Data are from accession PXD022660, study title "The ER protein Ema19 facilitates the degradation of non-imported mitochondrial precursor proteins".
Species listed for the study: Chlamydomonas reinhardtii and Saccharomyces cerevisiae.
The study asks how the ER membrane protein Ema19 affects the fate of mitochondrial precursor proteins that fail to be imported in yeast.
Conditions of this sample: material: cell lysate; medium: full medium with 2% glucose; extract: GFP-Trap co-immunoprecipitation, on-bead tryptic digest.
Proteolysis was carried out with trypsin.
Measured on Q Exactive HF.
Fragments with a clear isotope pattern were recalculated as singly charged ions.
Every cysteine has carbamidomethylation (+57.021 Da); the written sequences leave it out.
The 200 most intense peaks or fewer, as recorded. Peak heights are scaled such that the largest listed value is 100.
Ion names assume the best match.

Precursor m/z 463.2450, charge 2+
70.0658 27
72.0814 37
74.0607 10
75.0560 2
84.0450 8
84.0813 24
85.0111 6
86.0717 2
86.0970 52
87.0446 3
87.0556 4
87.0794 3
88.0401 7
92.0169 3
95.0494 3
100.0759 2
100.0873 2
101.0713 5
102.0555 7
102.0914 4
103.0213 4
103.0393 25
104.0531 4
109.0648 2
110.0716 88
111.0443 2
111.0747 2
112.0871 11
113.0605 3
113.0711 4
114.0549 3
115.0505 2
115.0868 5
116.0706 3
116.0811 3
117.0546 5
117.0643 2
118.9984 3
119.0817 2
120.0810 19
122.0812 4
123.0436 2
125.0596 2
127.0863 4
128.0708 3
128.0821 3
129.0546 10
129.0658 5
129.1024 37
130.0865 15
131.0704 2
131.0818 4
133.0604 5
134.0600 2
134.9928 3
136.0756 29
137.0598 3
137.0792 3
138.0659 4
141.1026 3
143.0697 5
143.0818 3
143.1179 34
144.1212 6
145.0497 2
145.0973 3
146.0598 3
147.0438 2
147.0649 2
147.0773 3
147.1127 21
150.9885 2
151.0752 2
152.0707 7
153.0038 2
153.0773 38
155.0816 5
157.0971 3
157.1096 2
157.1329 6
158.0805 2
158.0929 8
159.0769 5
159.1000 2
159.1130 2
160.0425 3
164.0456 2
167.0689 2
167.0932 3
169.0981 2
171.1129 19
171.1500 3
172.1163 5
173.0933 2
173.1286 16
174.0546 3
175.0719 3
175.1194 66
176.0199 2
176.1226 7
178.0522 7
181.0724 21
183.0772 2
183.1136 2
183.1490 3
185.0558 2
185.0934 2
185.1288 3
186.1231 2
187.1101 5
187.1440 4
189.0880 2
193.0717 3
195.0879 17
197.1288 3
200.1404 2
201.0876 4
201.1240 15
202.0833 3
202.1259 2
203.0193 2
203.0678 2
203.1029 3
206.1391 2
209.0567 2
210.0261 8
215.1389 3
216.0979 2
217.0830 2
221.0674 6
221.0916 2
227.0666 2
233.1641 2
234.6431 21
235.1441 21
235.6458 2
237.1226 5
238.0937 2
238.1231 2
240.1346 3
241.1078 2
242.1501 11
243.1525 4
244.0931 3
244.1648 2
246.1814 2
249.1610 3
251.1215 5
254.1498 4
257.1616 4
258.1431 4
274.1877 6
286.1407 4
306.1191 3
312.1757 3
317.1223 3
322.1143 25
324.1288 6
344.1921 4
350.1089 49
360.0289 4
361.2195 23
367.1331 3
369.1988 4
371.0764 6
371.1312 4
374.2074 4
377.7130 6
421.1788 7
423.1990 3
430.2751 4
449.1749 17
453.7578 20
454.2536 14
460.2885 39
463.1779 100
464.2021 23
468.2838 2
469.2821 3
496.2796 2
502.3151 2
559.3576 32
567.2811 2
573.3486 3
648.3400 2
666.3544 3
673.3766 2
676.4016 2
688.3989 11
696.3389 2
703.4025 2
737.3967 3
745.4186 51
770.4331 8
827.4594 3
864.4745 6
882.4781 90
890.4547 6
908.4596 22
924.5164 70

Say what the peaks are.
72.0814 imm V, 84.0450 imm E-H2O, 102.0555 imm E, 110.0716 imm H, 111.0747 imm H iso1, 112.0871 imm R-NH3, 153.0773 a1, 157.1096 y1-H2O, 158.0929 y1-NH3, 175.1194 y1, 176.1226 y1 iso1, 181.0724 b1, 238.0937 b2, 257.1616 y2-NH3, 274.1877 y2, 286.1407 internal GEV, 344.1921 y3-NH3, 361.2195 y3, 367.1331 b3, 460.2885 y4, 559.3576 y5, 688.3989 y6, 745.4186 y7

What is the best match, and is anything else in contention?
(carb)-HGEVVSVR
Match probability: 90%

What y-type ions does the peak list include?
y1, y2, y3, y4, y5, y6 and y7.

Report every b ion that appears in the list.
b1, b2 and b3.

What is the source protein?
Nuclear localization sequence-binding protein (NSR1, P27476, Saccharomyces cerevisiae), residues 290 to 297.